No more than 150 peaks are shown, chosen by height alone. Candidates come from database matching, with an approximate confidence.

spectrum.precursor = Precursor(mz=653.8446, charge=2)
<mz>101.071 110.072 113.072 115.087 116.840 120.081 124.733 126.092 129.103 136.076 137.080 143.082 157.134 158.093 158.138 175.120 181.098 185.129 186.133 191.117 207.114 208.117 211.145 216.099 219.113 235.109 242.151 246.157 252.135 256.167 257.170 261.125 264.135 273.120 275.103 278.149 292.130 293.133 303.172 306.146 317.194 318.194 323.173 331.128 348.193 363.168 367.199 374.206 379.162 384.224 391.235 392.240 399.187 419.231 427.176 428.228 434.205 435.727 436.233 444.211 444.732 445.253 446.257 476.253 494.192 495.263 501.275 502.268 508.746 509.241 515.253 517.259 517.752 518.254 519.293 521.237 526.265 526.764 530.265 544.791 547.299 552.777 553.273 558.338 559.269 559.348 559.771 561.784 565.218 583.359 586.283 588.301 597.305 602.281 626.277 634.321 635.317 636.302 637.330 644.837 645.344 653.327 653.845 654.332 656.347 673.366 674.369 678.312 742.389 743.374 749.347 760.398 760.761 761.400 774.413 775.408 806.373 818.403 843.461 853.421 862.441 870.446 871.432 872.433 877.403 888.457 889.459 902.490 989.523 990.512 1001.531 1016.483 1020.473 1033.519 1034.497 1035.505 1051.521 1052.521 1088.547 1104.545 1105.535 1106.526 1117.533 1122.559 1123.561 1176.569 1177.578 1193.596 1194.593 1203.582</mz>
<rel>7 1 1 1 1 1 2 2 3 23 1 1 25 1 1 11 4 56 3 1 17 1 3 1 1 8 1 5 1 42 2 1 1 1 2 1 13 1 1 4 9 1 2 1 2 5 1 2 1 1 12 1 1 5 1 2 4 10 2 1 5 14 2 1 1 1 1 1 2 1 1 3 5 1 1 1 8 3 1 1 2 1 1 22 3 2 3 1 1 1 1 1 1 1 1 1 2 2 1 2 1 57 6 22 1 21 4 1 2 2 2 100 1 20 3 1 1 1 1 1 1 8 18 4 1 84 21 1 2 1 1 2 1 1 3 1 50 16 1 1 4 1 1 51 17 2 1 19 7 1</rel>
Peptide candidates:
  IAAYQSDIQAAR (prob. 99%)
Modified residues: none
Formula: C56H91N17O19
Monoisotopic mass: 1305.6677 Da
Matched intensity: 83%
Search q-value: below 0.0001
Source protein: Type I secretion outer membrane protein, TolC family (DVU_1013, Q72DB6)
Position in protein: 263-274
Neutral mass: 1305.675 Da
Order not fixed by the main ion series: none
Annotated peaks:
- imm. Q, 101.071
- AA-CO internal, 115.087
- imm. Y, 136.076
- imm. Y isotope, 137.080
- AA internal, 143.082
- a2+, 157.134
- y1-NH3+, 158.093
- a2+ isotope, 158.138
- y1+, 175.120
- b2+, 185.129
- b2+ isotope, 186.133
- AY-CO internal, 207.114
- AY-CO internal isotope, 208.117
- QS internal, 216.099
- AY internal, 235.109
- IQ internal, 242.151
- y2+, 246.157
- b3+, 256.167
- b3+ isotope, 257.170
- YQ-CO internal, 264.135
- YQ internal, 292.130
- YQ internal isotope, 293.133
- AAY internal, 306.146
- y3+, 317.194
- y3+ isotope, 318.194
- QSD internal, 331.128
- AYQ internal, 363.168
- YQS internal, 379.162
- IQAA internal, 384.224
- a4+, 391.235
- a4+ isotope, 392.240
- b4+, 419.231
- y4-NH3+, 428.228
- AAYQ internal, 434.205
- y8-H2O++, 435.727
- y8-H2O++ isotope, 436.233
- QSDI internal, 444.211
- y8++, 444.732
- y4+, 445.253
- y4+ isotope, 446.257
- YQSD internal, 494.192
- y9-H2O++, 517.259
- y9-NH3++, 517.752
- y9-NH3++ isotope, 518.254
- y9++, 526.265
- y9++ isotope, 526.764
- b5-NH3+, 530.265
- y10-H2O++, 552.777
- y10-NH3++, 553.273
- y5+, 558.338
- y10++, 561.784
- y11-H2O++, 588.301
- y11++, 597.305
- b6+, 634.321
- precursor-H2O++, 644.837
- precursor-H2O++ isotope, 645.344
- precursor++, 653.845
- y6+, 673.366
- y6+ isotope, 674.369
- y7-H2O+, 742.389
- y7-NH3+, 743.374
- b7+, 749.347
- y7+, 760.398
- y7+ isotope, 761.400
- b8+, 862.441
- y8-H2O+, 870.446
- y8-NH3+, 871.432
- y8-NH3+ isotope, 872.433
- y8+, 888.457
- y8+ isotope, 889.459
- y9-H2O+, 1033.519
- y9-NH3+, 1034.497
- y9-NH3+ isotope, 1035.505
- y9+, 1051.521
- y9+ isotope, 1052.521
- y10-H2O+, 1104.545
- y10-NH3+, 1105.535
- y10+, 1122.559
- y10+ isotope, 1123.561
- y11-NH3+, 1176.569
- y11-NH3+ isotope, 1177.578
- y11+, 1193.596
- y11+ isotope, 1194.593

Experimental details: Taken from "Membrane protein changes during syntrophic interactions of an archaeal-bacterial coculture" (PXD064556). Organisms in this study: Nitratidesulfovibrio vulgaris str. Hildenborough and Methanococcus maripaludis S2. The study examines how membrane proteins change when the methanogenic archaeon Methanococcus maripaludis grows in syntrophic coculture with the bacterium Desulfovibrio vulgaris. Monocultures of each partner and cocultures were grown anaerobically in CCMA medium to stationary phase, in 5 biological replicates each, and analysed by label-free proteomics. Sample conditions: material: whole cells; medium: CCMA medium, anaerobic, 37 °C; time: stationary phase. Proteolysis: trypsin. Instrument: Orbitrap Exploris 480 (fragmentation by HCD).